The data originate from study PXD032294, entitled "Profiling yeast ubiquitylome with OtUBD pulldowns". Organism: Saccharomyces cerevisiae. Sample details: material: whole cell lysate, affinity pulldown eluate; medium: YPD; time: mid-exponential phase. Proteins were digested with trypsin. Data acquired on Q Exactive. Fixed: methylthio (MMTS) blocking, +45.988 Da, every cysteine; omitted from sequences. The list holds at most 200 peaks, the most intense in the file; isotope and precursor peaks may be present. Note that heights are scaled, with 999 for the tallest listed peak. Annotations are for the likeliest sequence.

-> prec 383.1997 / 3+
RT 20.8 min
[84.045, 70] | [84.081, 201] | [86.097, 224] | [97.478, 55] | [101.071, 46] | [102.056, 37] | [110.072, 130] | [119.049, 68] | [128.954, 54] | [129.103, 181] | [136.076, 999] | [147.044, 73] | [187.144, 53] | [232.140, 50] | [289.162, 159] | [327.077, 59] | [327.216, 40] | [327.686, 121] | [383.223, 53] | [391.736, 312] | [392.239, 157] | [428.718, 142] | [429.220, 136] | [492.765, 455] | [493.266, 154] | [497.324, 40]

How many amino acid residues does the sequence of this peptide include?
9 residues in total.

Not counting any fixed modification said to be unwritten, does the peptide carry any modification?
None to report.

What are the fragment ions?
136.08 → immonium Y
492.77 → y8++
391.74 → y6++
84.08 → immonium K-NH3
129.10 → y1-H2O
392.24 → y6++ 13C
493.27 → y8++ 13C
84.05 → immonium E-H2O
497.32 → y4
327.22 → y5++
102.06 → immonium E

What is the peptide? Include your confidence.
YSDERPRPK (confidence 0.99)